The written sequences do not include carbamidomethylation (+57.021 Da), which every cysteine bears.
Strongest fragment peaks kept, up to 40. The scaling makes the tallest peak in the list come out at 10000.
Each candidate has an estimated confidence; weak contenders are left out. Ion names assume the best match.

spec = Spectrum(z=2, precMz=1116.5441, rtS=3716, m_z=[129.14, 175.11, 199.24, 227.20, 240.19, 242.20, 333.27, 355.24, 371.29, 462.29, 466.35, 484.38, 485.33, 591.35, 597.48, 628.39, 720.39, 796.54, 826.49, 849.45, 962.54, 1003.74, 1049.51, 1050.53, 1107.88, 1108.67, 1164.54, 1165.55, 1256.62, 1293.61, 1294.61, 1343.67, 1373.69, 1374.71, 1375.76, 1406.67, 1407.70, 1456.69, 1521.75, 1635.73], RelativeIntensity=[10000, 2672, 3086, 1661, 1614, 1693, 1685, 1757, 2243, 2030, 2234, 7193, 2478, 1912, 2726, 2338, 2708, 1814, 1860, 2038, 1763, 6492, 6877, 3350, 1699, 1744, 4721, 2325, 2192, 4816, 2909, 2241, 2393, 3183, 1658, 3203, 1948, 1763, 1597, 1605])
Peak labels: 175.11 -> y1 +R | 333.27 -> y3 +SA | 462.29 -> y4 +E | 591.35 -> y5 +E | 720.39 -> y6 +E | 849.45 -> y7 +E | 962.54 -> y8 +L | 1049.51 -> y9 +S | 1164.54 -> y10 +D | 1293.61 -> y11 +E | 1406.67 -> y12 +L | 1521.75 -> y13 +D | 1635.73 -> y14 +N | 1003.74 -> y17++ +KEI | 227.20 -> b2 +LL | 355.24 -> b3 +K | 484.38 -> b4 +E | 597.48 -> b5 +I | 826.49 -> b7 +ND | 466.35 -> b4-H2O | 199.24 -> a2 | 1107.88 -> precursor-H2O++ | 485.33 -> b4 13C | 1050.53 -> y9 13C | 1165.55 -> y10 13C | 1294.61 -> y11 13C | 1407.70 -> y12 13C
Suggested sequence: LLKEINDLEDSLEEEESAR (prob. 99%)
PTMs: none; Chemical formula: C93H154N24O39; Explained intensity: 69%; Protein's organism: Exaiptasia diaphana; Precursor neutral mass: 2231.074 Da

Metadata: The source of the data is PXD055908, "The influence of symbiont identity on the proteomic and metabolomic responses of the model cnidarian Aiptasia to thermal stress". The sample under study is from Exaiptasia diaphana. Recorded for this sample: material: host tissue fraction (symbionts removed). enzyme=trypsin. Acquisition details: instrument Orbitrap Fusion Lumos, fragmentation HCD. MS2 resolution: low (0.5 m/z tolerance).